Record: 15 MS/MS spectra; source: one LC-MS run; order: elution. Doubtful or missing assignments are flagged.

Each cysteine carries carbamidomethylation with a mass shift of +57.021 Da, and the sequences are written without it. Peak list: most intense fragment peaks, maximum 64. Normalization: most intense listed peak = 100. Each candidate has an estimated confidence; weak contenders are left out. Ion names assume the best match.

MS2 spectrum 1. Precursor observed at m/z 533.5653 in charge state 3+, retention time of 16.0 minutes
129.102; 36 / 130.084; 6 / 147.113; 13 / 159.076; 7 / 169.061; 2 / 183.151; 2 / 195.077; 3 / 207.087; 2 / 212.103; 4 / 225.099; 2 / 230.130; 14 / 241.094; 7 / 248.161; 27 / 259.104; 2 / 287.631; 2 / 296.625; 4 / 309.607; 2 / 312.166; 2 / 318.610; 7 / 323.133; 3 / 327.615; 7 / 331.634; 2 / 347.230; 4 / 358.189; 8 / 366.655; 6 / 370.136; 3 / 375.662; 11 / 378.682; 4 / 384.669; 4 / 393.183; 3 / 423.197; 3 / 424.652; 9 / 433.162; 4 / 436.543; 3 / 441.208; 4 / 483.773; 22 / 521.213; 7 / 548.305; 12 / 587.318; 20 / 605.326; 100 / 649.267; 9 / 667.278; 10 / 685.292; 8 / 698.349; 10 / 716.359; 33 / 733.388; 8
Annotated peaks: 129.102 -> y1-H2O, 130.084 -> y1-NH3, 147.113 -> y1, 159.076 -> b2, 207.087 -> internal SH-H2O, 225.099 -> internal SH, 248.161 -> y2, 259.104 -> internal GGGS, 347.230 -> y3, 358.189 -> y8-H2O^2, 384.669 -> b8-H3PO4^2, 424.652 -> b8-H2O^2, 548.305 -> y6, 587.318 -> y7-H2O, 605.326 -> y7, 667.278 -> b7-H3PO4, 716.359 -> y8-NH3, 733.388 -> y8
First choice: ASSHSS[+79.9663]QTQGGGSVTK, very low or ASSHS[+79.9663]SQTQGGGSVTK, very low or ASS[+79.9663]HSSQTQGGGSVTK, very low or ASSHSSQT[+79.9663]QGGGSVTK, very low
Protein's organism: Homo sapiens; Precursor neutral mass: 1597.674 Da

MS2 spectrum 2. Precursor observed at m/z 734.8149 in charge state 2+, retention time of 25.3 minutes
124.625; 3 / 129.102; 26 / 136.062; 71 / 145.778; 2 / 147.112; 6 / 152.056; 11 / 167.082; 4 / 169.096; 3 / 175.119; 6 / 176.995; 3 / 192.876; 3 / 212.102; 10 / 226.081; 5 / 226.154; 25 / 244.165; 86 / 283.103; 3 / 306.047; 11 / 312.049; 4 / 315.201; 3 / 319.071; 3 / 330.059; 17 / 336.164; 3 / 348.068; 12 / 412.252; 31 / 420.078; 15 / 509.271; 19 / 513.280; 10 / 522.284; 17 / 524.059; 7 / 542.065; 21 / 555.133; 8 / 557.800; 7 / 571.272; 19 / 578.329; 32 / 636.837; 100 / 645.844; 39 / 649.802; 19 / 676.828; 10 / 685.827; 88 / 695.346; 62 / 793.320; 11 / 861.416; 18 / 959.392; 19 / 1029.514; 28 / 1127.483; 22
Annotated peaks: 129.102 -> y1-H2O, 147.112 -> y1, 169.096 -> internal AP, 212.102 -> b3-H2O, 226.154 -> y2-H2O, 244.165 -> y2, 315.201 -> y3, 412.252 -> y4, 571.272 -> y10-H3PO4^2, 578.329 -> y6-H3PO4, 685.827 -> parent-H3PO4^2, 695.346 -> b7-H3PO4, 793.320 -> b7, 959.392 -> b9-H3PO4, 1127.483 -> b11-H3PO4
First choice: ASAPERT[+79.9663]PS[+79.9663]PAPK, fairly high or AS[+79.9663]APERTPS[+79.9663]PAPK, very low
Precursor error: -0.5 ppm; Backbone bonds with an ion: 5 of 12; Precursor neutral mass: 1467.615 Da; Stretches of unproven order: A1-T7, P8-S9

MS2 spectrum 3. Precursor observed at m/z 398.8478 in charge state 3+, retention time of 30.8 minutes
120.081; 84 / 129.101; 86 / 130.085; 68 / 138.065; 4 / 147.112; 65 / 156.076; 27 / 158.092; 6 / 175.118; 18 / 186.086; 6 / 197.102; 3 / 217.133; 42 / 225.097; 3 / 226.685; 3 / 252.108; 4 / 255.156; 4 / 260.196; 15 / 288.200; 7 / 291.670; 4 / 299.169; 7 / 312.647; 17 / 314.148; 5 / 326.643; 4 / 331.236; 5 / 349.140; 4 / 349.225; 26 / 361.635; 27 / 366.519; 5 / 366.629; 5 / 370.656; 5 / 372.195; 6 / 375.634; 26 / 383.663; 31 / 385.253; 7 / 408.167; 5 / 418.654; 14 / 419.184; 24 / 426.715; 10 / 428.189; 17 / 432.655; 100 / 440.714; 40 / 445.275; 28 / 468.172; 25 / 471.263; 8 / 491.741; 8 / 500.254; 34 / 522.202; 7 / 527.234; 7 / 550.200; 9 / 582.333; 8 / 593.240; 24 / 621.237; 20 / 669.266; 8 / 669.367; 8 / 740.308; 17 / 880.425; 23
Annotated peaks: 120.081 -> F immonium, 129.101 -> y1-H2O, 130.085 -> y1-NH3, 147.112 -> y1, 158.092 -> internal NA-CO, 186.086 -> internal NA, 197.102 -> internal SH-CO, 217.133 -> a2, 225.097 -> internal SH, 252.108 -> internal HN, 260.196 -> y2, 291.670 -> y5^2, 299.169 -> internal NAL, 314.148 -> b3-H3PO4, 326.643 -> b6-H3PO4^2, 331.236 -> y3, 366.629 -> b6-H2O^2, 375.634 -> b6^2, 383.663 -> b7-H3PO4^2, 419.184 -> b8-H3PO4^2, 426.715 -> y8-H3PO4^2, 428.189 -> b4-H3PO4, 432.655 -> b7^2, 445.275 -> y4, 468.172 -> b8^2, 500.254 -> y9-H3PO4^2, 582.333 -> y5, 669.367 -> y6
First choice: PFS[+79.9663]NSHNALK, high
Precursor error: -1.2 ppm; Backbone bonds with an ion: 6 of 9; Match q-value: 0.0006; Protein's organism: Homo sapiens; Precursor neutral mass: 1193.522 Da; Stretches of unproven order: P1-N4

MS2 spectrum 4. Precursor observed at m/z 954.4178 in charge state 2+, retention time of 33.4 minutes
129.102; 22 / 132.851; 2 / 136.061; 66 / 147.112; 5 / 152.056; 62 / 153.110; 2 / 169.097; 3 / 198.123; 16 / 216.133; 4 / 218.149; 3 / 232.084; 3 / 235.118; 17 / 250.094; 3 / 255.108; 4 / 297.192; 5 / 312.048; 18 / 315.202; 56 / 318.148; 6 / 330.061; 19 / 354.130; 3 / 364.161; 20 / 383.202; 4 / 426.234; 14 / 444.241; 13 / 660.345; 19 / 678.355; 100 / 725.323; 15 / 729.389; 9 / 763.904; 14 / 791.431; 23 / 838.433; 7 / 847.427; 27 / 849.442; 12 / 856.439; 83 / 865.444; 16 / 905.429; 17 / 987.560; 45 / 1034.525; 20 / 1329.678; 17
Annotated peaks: 129.102 -> y1-H2O, 147.112 -> y1, 169.097 -> internal PA, 198.123 -> internal KS-H2O, 216.133 -> internal KS, 218.149 -> y2, 235.118 -> internal PH, 255.108 -> b3-H3PO4, 297.192 -> y3-H2O, 315.202 -> y3, 364.161 -> internal PHE, 383.202 -> b4-H3PO4, 426.234 -> y4-H2O, 444.241 -> y4, 660.345 -> y6-H2O, 678.355 -> y6, 729.389 -> y14-H3PO4^2, 791.431 -> y7, 905.429 -> parent-H3PO4^2, 987.560 -> y9, 1329.678 -> y13-H3PO4
First choice: ANS[+79.9663]KSEGS[+79.9663]PVLPHEPAK, medium or ANS[+79.9663]KS[+79.9663]EGSPVLPHEPAK, very low
Protein's organism: Homo sapiens; Precursor neutral mass: 1906.821 Da

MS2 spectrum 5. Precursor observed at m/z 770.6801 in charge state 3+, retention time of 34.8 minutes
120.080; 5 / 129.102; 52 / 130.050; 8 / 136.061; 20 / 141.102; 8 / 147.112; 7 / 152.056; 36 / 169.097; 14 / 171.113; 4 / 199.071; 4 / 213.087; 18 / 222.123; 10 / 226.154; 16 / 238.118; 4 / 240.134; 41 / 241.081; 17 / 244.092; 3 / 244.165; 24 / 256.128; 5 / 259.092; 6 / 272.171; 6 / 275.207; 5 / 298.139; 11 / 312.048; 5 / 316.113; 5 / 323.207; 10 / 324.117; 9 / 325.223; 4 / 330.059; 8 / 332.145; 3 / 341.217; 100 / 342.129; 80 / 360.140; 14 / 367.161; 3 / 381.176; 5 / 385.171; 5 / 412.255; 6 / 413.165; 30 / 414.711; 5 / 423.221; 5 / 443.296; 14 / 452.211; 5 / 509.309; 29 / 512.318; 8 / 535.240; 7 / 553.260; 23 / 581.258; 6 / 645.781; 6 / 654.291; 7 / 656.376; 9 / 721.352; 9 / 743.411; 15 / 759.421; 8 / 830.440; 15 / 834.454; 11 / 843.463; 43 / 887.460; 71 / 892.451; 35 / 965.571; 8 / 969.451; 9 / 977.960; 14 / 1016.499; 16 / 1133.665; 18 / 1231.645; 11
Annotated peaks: 120.080 -> F immonium, 129.102 -> y1-H2O, 147.112 -> y1, 169.097 -> b3-H2O^2, 171.113 -> y3^2, 226.154 -> y2-H2O, 240.134 -> b2-H2O, 244.165 -> y2, 323.207 -> y3-H2O, 325.223 -> internal PKV, 341.217 -> y3, 412.255 -> y4, 509.309 -> y5, 656.376 -> y6, 743.411 -> y7, 830.440 -> y8, 887.460 -> y9, 977.960 -> y19-H3PO4^2, 1016.499 -> y10
First choice: EKPKVS[+79.9663]DSDNNEGSSFPAPPK, medium or EKPKVSDS[+79.9663]DNNEGSSFPAPPK, very low
Protein's organism: Homo sapiens; Precursor neutral mass: 2309.018 Da

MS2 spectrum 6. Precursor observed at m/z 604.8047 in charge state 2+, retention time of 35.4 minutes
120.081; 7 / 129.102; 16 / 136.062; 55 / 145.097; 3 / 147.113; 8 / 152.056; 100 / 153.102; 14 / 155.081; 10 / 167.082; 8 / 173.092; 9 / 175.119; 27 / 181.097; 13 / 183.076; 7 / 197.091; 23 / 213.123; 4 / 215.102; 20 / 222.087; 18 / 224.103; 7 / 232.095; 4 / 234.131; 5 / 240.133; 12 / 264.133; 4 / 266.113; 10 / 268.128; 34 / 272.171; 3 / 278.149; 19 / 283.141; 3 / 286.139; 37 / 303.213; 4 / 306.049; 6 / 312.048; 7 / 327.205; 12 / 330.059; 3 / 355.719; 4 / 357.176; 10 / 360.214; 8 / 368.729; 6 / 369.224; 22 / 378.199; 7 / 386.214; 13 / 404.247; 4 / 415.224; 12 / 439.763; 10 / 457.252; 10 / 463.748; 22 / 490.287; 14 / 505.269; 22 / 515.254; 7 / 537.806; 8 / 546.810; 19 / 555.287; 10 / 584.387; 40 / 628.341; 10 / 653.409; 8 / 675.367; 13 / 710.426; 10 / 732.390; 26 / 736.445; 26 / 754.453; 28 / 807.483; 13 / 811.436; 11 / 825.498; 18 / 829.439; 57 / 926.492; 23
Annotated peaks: 175.119 -> y1, 197.091 -> b2-H2O, 215.102 -> b2, 268.128 -> b3-H2O, 286.139 -> b3, 303.213 -> y2, 327.205 -> y6-H3PO4^2, 357.176 -> b4, 584.387 -> y5, 653.409 -> y6-H3PO4, 754.453 -> y7-H3PO4, 825.498 -> y8-H3PO4
First choice: [+42.0106]-ATAATS[+79.9663]PALKR, high
Precursor error: -1.1 ppm; Backbone bonds with an ion: 6 of 10; Protein's organism: Homo sapiens; Precursor neutral mass: 1207.595 Da; Stretches of unproven order: A1-T2, T5-S6, P7-L9

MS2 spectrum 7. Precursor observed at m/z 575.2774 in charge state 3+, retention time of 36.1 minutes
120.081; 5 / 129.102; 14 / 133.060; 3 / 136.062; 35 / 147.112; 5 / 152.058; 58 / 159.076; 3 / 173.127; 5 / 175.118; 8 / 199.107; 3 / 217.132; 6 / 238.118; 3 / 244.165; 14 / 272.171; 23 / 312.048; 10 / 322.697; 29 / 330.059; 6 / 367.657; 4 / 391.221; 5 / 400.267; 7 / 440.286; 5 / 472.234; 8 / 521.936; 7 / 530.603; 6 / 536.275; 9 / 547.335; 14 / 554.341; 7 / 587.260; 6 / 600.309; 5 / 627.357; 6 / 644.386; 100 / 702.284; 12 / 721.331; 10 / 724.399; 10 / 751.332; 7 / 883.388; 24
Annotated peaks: 120.081 -> F immonium, 175.118 -> y1, 199.107 -> internal PT, 272.171 -> y2, 322.697 -> y5^2, 400.267 -> y3, 547.335 -> y4, 600.309 -> y11-NH3^2, 627.357 -> y5-NH3, 644.386 -> y5, 883.388 -> b9-H3PO4
First choice: T[+79.9663]PTQTNGSNVPFKPR, low or TPTQTNGS[+79.9663]NVPFKPR, very low or TPT[+79.9663]QTNGSNVPFKPR, very low or TPTQT[+79.9663]NGSNVPFKPR, very low
Protein's organism: Homo sapiens; Precursor neutral mass: 1722.810 Da

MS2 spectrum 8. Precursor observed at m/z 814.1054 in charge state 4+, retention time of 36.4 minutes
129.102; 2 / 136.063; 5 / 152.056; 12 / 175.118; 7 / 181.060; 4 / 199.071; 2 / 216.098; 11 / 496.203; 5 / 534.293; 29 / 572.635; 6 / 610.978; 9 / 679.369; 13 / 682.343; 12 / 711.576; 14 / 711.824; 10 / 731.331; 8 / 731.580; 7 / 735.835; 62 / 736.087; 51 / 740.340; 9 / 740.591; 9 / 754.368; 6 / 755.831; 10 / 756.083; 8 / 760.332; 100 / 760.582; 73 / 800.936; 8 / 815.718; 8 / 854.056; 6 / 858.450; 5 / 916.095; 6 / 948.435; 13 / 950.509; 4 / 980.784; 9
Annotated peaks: 175.118 -> y1, 199.071 -> b2-NH3, 216.098 -> b2, 496.203 -> internal PPGED, 534.293 -> y14^3, 572.635 -> y15^3, 610.978 -> y16^3, 679.369 -> y12^2, 682.343 -> y18^3, 754.368 -> y20^3, 760.332 -> y27^4, 760.582 -> y27^4 isotope, 800.936 -> y14^2, 858.450 -> y15^2, 950.509 -> y8
First choice: SQPPGEDS[+79.9663]DTDVDDDSRPPGRPAEVHLER, low or SQPPGEDSDT[+79.9663]DVDDDSRPPGRPAEVHLER, very low or S[+79.9663]QPPGEDSDTDVDDDSRPPGRPAEVHLER, very low
Protein's organism: Homo sapiens; Precursor neutral mass: 3252.392 Da

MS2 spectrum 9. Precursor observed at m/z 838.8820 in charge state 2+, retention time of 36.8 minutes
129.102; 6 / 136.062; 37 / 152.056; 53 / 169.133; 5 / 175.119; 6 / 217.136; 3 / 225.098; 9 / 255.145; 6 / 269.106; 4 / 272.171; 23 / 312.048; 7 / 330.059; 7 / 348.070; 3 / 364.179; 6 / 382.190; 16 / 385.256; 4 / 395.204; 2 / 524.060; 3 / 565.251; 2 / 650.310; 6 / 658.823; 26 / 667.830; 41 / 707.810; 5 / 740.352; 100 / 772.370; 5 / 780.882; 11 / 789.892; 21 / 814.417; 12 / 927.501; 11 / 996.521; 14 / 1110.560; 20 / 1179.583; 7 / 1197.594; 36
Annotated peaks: 175.119 -> y1, 217.136 -> a2, 225.098 -> internal HS, 255.145 -> y2-NH3, 269.106 -> internal MH, 272.171 -> y2, 364.179 -> b3-H2O, 382.190 -> b3, 385.256 -> y3, 565.251 -> b5-H2O, 667.830 -> y12-H3PO4^2, 707.810 -> y12-H2O^2, 789.892 -> parent-H3PO4^2, 814.417 -> y7, 927.501 -> y8, 996.521 -> y9-H3PO4, 1110.560 -> y10-H3PO4, 1197.594 -> y11-H3PO4
First choice: LMHSNS[+79.9663]LNNSNIPR, high
Precursor error: -0.4 ppm; Backbone bonds with an ion: 6 of 13; Protein's organism: Homo sapiens; Precursor neutral mass: 1675.749 Da; Stretches of unproven order: L1-H3, S4-S6, N8-N11

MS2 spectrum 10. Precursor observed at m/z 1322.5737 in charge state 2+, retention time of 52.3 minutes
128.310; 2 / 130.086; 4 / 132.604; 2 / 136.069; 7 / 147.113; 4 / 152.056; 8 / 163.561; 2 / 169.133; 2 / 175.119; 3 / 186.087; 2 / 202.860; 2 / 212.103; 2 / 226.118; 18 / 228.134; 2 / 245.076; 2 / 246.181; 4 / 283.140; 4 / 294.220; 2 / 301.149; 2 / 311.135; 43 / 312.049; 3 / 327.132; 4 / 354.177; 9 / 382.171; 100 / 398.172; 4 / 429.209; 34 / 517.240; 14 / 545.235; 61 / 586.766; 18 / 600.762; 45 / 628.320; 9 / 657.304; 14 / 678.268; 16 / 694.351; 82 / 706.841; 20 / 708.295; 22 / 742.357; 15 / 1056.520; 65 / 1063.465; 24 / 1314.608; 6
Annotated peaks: 186.087 -> y2-H2O, 212.103 -> a2, 226.118 -> internal PQ, 283.140 -> a3, 301.149 -> internal AQT, 311.135 -> b3, 327.132 -> internal YY, 354.177 -> a4, 382.171 -> b4, 398.172 -> internal AYY, 429.209 -> y4, 517.240 -> a5, 545.235 -> b5, 628.320 -> internal PQHPPA, 694.351 -> y7, 708.295 -> b6, 1056.520 -> y10
First choice: [-17.0265]-QQAAYYAQTS[+79.9663]PQGMPQHPPAPQGQ, medium or [-17.0265]-QQAAYYAQT[+79.9663]SPQGMPQHPPAPQGQ, very low
Protein's organism: Homo sapiens; Precursor neutral mass: 2643.133 Da

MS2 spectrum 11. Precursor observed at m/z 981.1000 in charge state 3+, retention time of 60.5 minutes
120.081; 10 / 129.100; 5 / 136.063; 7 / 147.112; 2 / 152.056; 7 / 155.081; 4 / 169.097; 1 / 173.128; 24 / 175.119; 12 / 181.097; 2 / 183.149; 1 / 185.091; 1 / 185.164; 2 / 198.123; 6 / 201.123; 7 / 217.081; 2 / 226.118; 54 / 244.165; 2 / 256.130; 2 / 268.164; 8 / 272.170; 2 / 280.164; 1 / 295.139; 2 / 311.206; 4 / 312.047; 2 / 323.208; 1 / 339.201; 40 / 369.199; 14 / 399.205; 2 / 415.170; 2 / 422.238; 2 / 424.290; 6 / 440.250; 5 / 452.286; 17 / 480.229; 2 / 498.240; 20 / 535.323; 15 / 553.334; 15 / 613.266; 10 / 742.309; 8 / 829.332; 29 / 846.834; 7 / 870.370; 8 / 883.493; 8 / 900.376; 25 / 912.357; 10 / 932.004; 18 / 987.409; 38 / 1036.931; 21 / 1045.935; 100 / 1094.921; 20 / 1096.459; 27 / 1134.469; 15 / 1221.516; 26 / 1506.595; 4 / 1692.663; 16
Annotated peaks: 120.081 -> F immonium, 155.081 -> internal PG, 173.128 -> a2, 175.119 -> y1, 198.123 -> internal PQ-CO, 201.123 -> b2, 217.081 -> internal ES, 226.118 -> internal PQ, 256.130 -> internal TPG, 268.164 -> internal PGL, 280.164 -> b3-H2O, 339.201 -> internal PQL, 369.199 -> y3, 399.205 -> internal PGLM, 415.170 -> y7^2, 452.286 -> internal PQLL, 480.229 -> y4-H2O, 498.240 -> y4, 553.334 -> internal PQLLT, 613.266 -> y5, 742.309 -> y6, 829.332 -> y7, 846.834 -> y16-H3PO4^2, 900.376 -> y8, 912.357 -> y17-H3PO4^2, 987.409 -> y9, 1045.935 -> y20-H3PO4^2, 1094.921 -> y20^2, 1096.459 -> y21-H3PO4^2, 1134.469 -> y10, 1221.516 -> y11, 1506.595 -> y14-H3PO4, 1692.663 -> y16-H3PO4
First choice: TVPQLLTPGLMGESS[+79.9663]ESFSASEDEGHR, low or TVPQLLTPGLMGES[+79.9663]SESFSASEDEGHR, low
Protein's organism: Homo sapiens; Precursor neutral mass: 2940.278 Da

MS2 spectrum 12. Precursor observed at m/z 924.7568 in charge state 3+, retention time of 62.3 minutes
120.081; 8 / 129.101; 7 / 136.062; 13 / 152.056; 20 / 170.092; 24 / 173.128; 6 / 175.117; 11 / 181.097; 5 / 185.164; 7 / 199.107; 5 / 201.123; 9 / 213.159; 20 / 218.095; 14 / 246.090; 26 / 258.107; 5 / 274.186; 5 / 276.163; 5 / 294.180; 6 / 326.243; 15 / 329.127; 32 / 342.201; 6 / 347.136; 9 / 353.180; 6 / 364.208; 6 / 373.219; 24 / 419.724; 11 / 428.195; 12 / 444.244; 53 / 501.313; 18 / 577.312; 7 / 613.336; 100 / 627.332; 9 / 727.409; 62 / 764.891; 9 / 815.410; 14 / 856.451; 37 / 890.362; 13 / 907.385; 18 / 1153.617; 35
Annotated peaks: 173.128 -> internal TV-CO, 175.117 -> y1, 181.097 -> internal PT-H2O, 199.107 -> internal PT, 201.123 -> internal TV, 218.095 -> a2, 246.090 -> b2, 258.107 -> internal EQ, 276.163 -> y2, 329.127 -> b3-H2O, 347.136 -> b3, 364.208 -> y6^2, 373.219 -> y3, 419.724 -> y7-H2O^2, 428.195 -> b4-H2O, 501.313 -> y4, 577.312 -> y10^2, 727.409 -> y6, 856.451 -> y7, 1153.617 -> y10
First choice: NMTVEQLLTGS[+79.9663]PTS[+79.9663]PTVEPEKPTR, low or NMTVEQLLTGSPT[+79.9663]S[+79.9663]PTVEPEKPTR, very low or NMTVEQLLT[+79.9663]GSPTS[+79.9663]PTVEPEKPTR, very low or NMTVEQLLTGS[+79.9663]PT[+79.9663]SPTVEPEKPTR, very low
Precursor neutral mass: 2771.249 Da

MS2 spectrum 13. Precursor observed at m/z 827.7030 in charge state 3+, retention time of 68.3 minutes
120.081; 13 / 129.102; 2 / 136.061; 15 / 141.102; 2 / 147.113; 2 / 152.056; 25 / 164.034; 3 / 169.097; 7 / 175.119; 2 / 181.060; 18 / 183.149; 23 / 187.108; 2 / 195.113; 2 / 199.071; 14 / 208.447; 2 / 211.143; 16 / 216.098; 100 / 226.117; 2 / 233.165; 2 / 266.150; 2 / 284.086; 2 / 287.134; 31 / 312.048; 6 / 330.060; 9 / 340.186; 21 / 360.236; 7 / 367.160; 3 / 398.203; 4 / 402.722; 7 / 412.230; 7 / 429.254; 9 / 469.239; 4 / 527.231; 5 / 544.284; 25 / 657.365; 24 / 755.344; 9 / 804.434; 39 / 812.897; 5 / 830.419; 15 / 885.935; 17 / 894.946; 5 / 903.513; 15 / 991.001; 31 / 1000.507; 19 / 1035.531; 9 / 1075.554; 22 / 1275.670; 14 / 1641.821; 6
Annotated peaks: 120.081 -> F immonium, 129.102 -> y1-H2O, 141.102 -> internal AP-CO, 147.113 -> y1, 169.097 -> internal AP, 183.149 -> internal PL-CO, 199.071 -> b2-NH3, 211.143 -> internal PL, 216.098 -> b2, 287.134 -> b3, 340.186 -> internal PLE, 360.236 -> y3, 367.160 -> b4-NH3, 402.722 -> y7-H3PO4^2, 429.254 -> y4-H3PO4, 527.231 -> y4, 544.284 -> y5-H3PO4, 657.365 -> y6-H3PO4, 755.344 -> y6, 804.434 -> y7-H3PO4, 1075.554 -> y10-H3PO4, 1275.670 -> y12-H3PO4
First choice: SQAPLES[+79.9663]SLDSLGDVFLDS[+79.9663]GRK, low or SQAPLESS[+79.9663]LDSLGDVFLDS[+79.9663]GRK, low
Protein's organism: Homo sapiens; Precursor neutral mass: 2480.087 Da

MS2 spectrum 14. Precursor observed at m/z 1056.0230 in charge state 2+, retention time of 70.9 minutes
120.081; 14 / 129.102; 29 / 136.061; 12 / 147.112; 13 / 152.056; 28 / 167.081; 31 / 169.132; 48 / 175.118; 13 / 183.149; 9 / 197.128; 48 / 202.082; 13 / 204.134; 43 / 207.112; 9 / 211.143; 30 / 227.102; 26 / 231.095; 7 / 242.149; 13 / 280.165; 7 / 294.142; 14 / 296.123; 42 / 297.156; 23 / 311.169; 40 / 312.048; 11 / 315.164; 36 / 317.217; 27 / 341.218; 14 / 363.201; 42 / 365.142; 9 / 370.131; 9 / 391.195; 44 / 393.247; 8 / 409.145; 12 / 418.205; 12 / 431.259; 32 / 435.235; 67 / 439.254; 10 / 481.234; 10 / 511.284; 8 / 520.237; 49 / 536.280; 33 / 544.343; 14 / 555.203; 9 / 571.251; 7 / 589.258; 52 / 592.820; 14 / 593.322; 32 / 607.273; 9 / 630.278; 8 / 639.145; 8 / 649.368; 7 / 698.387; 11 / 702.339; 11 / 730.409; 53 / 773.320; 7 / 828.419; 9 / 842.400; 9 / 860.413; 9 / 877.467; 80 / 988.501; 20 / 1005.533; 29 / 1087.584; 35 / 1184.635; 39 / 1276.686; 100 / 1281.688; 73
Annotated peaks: 120.081 -> F immonium, 129.102 -> y1-H2O, 147.112 -> y1, 204.134 -> y2, 242.149 -> b2, 311.169 -> b3-H3PO4, 317.217 -> y3, 341.218 -> internal LNL, 409.145 -> b3, 431.259 -> y4, 544.343 -> y5, 730.409 -> y7, 877.467 -> y8, 988.501 -> y9-NH3, 1005.533 -> y9, 1276.686 -> y12
First choice: QLS[+79.9663]PESLGTLQFGELNLGK, fairly high
Precursor error: -1.6 ppm; Backbone bonds with an ion: 11 of 18; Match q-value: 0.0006; Protein's organism: Homo sapiens; Precursor neutral mass: 2110.031 Da; Stretches of unproven order: Q1-L2, P4-L7, G8-L10, G13-E14

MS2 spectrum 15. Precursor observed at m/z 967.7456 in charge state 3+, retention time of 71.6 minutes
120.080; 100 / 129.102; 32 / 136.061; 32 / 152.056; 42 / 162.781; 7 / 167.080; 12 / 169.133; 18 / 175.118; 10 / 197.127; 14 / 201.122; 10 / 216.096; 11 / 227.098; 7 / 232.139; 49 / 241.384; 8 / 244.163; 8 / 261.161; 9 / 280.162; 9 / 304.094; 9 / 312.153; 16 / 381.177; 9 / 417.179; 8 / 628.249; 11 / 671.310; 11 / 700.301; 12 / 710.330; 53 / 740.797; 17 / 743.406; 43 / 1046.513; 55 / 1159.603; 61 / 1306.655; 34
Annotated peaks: 120.080 -> F immonium, 169.133 -> internal PV-CO, 175.118 -> y1, 197.127 -> internal PV, 201.122 -> internal IS, 232.139 -> y2, 261.161 -> internal IF, 312.153 -> b3-NH3, 743.406 -> b7, 1046.513 -> b10, 1159.603 -> b11, 1306.655 -> b12
First choice: KAELMGISTDIFPVDNS[+79.9663]DTSSS[+79.9663]VDGR, very low or KAELMGISTDIFPVDNS[+79.9663]DTSS[+79.9663]SVDGR, very low or KAELMGISTDIFPVDNS[+79.9663]DTS[+79.9663]SSVDGR, very low or KAELMGISTDIFPVDNSDTS[+79.9663]SS[+79.9663]VDGR, very low
Precursor neutral mass: 2900.215 Da

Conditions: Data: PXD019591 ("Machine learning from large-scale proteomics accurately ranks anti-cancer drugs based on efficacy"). Species: Homo sapiens. Experimental condition: material: cancer cell line. The peptides come from proteins digested with trypsin. Data acquired on Q Exactive Plus.